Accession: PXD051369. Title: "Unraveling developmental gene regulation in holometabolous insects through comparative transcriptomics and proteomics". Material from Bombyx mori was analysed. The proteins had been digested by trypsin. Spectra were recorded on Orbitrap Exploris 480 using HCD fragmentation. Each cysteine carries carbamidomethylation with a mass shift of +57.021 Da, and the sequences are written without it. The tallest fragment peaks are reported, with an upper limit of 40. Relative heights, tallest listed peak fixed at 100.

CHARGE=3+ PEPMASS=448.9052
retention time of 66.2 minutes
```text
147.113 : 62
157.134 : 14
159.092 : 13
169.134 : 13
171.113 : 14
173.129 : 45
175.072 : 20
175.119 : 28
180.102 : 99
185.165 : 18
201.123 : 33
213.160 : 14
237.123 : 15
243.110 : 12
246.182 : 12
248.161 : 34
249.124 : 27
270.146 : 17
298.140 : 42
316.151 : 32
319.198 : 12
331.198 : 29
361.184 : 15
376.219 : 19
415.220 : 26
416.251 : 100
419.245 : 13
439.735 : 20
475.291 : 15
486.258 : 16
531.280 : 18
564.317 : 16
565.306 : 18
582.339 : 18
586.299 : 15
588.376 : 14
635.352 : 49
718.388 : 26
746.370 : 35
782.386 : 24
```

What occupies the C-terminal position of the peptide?
That is lysine (K).

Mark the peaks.
y1 +K = 147.113; y2 +T = 248.161; y3 +A = 319.198; y4 +P = 416.251; y5 +D = 531.280; y7 +SQ = 746.370; b3 +DSL = 316.151; b4 +V = 415.220; b5 +A = 486.258; b3-H2O = 298.140; a2 = 175.072; int. PAT = 270.146

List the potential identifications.
DSLVAISQDPATK (99%)

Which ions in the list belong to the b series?
b3, b4 and b5.

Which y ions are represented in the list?
y1, y2, y3, y4, y5 and y7.